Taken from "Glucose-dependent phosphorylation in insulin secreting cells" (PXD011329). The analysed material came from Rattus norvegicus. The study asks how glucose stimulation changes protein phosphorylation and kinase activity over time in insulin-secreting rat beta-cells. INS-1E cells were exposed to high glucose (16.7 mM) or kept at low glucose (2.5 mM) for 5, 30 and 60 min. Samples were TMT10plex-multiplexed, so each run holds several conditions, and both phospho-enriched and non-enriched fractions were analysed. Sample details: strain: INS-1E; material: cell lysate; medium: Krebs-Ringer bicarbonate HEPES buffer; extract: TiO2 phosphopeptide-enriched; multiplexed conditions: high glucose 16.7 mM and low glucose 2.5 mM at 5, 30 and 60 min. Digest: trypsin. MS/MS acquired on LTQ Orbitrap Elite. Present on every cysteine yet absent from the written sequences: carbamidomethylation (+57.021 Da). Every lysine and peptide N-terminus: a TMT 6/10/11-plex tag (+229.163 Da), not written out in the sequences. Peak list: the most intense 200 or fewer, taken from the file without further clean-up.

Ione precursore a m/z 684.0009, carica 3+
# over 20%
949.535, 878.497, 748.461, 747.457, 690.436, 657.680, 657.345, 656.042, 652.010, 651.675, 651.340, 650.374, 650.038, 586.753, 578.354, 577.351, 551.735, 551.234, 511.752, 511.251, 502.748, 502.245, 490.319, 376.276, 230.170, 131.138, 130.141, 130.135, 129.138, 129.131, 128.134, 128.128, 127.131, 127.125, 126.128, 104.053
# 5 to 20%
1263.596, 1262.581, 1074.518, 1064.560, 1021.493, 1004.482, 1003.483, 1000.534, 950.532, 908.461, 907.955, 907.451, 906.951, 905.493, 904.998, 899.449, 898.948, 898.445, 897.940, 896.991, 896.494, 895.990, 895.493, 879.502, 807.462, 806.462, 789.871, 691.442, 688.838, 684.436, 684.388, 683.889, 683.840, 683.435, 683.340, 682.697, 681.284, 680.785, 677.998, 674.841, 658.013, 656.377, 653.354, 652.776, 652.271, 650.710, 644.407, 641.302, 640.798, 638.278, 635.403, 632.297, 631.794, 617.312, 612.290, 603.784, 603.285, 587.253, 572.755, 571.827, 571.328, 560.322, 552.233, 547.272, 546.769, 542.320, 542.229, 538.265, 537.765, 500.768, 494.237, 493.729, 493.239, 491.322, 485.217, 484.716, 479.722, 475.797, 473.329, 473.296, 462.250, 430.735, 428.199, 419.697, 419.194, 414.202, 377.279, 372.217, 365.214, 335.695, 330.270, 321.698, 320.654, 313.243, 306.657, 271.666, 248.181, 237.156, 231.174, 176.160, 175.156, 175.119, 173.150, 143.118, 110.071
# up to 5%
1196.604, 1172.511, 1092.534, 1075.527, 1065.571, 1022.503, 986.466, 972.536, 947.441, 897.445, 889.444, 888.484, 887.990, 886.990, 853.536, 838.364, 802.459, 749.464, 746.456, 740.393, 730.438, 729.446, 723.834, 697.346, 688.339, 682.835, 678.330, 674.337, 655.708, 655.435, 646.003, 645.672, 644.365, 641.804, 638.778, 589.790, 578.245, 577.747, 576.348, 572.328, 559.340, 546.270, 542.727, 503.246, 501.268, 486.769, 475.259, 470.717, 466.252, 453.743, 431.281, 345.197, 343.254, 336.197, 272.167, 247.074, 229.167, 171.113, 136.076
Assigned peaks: immonium M = 104.05 | reporter = 126.13 | reporter = 127.13 | reporter = 127.13 | reporter = 128.13 | reporter = 128.13 | reporter = 129.13 | reporter = 129.14 | reporter = 130.14 | reporter = 130.14 | reporter = 131.14 | int. GL-CO = 143.12 | int. GL = 171.11 | cleaved tag = 230.17 | cleaved tag 13C = 231.17 | b2++ = 237.16 | int. MD = 247.07 | b3-H3PO4++ = 271.67 | b3-H3PO4++ 13C = 272.17 | b3++ = 320.65 | b4-H3PO4++ = 335.70 | b4-H3PO4++ 13C = 336.20 | y1+ = 376.28 | y1+ 13C = 377.28 | b5-H2O++ = 419.19 | b5-H2O++ 13C = 419.70 | b5++ = 428.20 | b6-H2O++ = 484.72 | b6-H2O++ 13C = 485.22 | y2+ = 490.32 | y2+ 13C = 491.32 | b7-H3PO4++ = 502.25 | b7-H3PO4++ 13C = 502.75 | b7-H3PO4++ 13C2 = 503.25 | b8-H3PO4++ = 537.77 | b8-H3PO4++ 13C = 538.27 | b7-H2O++ = 542.23 | b3-H3PO4+ = 542.32 | b7-H2O++ 13C = 542.73 | b7++ = 551.23 | b7++ 13C = 551.74 | b7++ 13C2 = 552.23 | y3-H2O+ = 559.34 | y3-NH3+ = 560.32 | y3+ = 577.35 | b8-H2O++ = 577.75 | b8-H2O++ 13C = 578.25 | y3+ 13C = 578.35 | b8++ = 586.75 | b8++ 13C = 587.25 | y9-NH3++ = 589.79 | b9-H3PO4++ = 603.29 | b9-H3PO4++ 13C = 603.78 | b10-H3PO4++ = 631.79 | b10-H3PO4++ 13C = 632.30 | p-H3PO4+++ = 651.34 | p-H3PO4+++ 13C = 651.68 | p-H3PO4+++ 13C2 = 652.01 | b9++ = 652.27 | b9++ 13C = 652.78 | p-H2O+++ = 678.00 | p-H2O+++ 13C = 678.33 | b10++ = 680.79 | b10++ 13C = 681.28 | b11-H3PO4++ = 688.34 | b11-H3PO4++ 13C = 688.84 | y4+ = 690.44 | y4+ 13C = 691.44 | y5-H2O+ = 729.45 | y5+ = 747.46 | y5+ 13C = 748.46 | y5+ 13C2 = 749.46 | b5-NH3+ = 838.36 | y6+ = 878.50 | y6+ 13C = 879.50 | y7+ = 949.54 | y7+ 13C = 950.53 | b7-H3PO4+ = 1003.48 | b7-H3PO4+ 13C = 1004.48 | y8+ = 1064.56 | y8+ 13C = 1065.57 | b8-H3PO4+ = 1074.52 | b8-H3PO4+ 13C = 1075.53 | b10-H3PO4+ = 1262.58
Candidate sequences:
- SRS(+79.97)QSMDAMGLSNK: moderate
- S(+79.97)RSQSMDAMGLSNK: very low
Localization is not certain.
Source protein: Rap1 GTPase-activating protein (Rap1gap, A0A8I5ZN32)
Protein's organism: Rattus norvegicus